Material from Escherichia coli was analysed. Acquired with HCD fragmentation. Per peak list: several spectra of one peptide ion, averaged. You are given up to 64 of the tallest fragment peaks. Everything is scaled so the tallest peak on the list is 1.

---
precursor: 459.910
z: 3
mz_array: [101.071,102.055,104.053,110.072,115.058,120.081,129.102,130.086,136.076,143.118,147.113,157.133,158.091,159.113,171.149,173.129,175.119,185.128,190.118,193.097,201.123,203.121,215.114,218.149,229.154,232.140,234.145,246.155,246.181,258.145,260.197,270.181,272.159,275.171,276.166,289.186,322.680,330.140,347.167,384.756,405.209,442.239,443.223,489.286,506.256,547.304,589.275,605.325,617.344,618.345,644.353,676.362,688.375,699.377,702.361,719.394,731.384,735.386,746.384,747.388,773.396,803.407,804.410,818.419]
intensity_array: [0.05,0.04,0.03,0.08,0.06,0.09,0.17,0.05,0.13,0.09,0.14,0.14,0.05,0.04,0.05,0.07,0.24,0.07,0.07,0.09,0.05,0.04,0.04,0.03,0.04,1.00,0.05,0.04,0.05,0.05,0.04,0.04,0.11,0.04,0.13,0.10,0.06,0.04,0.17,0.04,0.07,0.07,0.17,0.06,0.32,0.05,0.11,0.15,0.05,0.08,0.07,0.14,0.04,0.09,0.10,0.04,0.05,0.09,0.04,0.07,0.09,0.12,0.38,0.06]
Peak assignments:
102.06: imm. E
104.05: imm. M
158.09: y1-NH3
175.12: y1
258.15: int(SGL)
272.16: int(AVT)
276.17: y2
405.21: y3
506.26: y4
589.28: b6
605.33: y5
676.36: y6
702.36: b7
773.40: b8
Top hit: KAMNSGLAVTETR
ID confidence: confident
Elemental formula: C56H100N18O20S; Monoisotopic mass: 1376.7082 Da; Bond coverage: 7 of 12